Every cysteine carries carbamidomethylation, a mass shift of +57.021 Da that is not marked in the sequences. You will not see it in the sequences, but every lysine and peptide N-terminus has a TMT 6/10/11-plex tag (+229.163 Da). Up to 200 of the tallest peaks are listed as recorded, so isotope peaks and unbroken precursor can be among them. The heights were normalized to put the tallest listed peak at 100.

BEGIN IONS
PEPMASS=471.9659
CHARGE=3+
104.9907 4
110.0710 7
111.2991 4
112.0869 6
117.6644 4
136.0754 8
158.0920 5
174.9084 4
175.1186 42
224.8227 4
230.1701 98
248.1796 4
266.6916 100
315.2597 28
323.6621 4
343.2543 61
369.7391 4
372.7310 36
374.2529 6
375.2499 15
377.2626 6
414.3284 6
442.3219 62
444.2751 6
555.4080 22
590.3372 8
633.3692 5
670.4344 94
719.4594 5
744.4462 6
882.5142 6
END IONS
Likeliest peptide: LVIDPDKR (prob. 0.99)
Modifications: only the fixed ones | Elemental formula: C58[13C]8H114N14[15N]2O17 | Theoretical neutral mass: 1412.8757 Da | Precursor error: +0.1 ppm | Bond coverage: 6 of 7 | Measured neutral mass: 1412.876 Da | Order taken from the database: P5-D6
Ions assigned: {"112.0869": "immonium R-NH3", "158.0920": "y1-NH3", "175.1186": "y1", "230.1701": "whole tag", "266.6916": "y2^2", "315.2597": "a1", "343.2543": "b1", "372.7310": "y4^2", "414.3284": "a2", "442.3219": "b2", "555.4080": "b3", "670.4344": "b4", "744.4462": "y4", "882.5142": "b6"}

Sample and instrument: organism=Homo sapiens. Digestion enzyme: trypsin.